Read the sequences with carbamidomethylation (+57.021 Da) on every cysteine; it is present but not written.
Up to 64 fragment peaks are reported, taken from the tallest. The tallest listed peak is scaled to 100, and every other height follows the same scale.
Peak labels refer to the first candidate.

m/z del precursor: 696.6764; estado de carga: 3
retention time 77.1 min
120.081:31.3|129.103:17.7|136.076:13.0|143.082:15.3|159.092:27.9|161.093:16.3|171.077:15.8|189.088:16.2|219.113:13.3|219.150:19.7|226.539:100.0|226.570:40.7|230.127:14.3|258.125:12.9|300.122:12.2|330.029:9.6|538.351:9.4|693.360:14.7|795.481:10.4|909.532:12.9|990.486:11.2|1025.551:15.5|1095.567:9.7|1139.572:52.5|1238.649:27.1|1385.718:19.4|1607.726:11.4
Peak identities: y4 = 538.351 | y7 = 795.481 | y8 = 909.532 | y10 = 1139.572 | y11 = 1238.649 | y12 = 1385.718 | y12(2+) = 693.360 | b2 = 189.088 | b2-18 = 171.077 | b3-18 = 300.122 | a2 = 161.093 | internal-AF = 219.113 | internal-AW-28 = 230.127 | internal-AW = 258.125 | F immonium = 120.081 | W immonium = 159.092
Candidate: STEGAWAFVDDNVGTHLIR 90%
Precursor mass error: +0.1 ppm | Intensity explained: 54% | Backbone bonds with an ion: 7 of 18

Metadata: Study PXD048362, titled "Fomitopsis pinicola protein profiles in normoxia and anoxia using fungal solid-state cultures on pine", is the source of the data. The biological source of the sample is Fomitopsis pinicola. Protease used: trypsin. Instrument used: Orbitrap Exploris 480.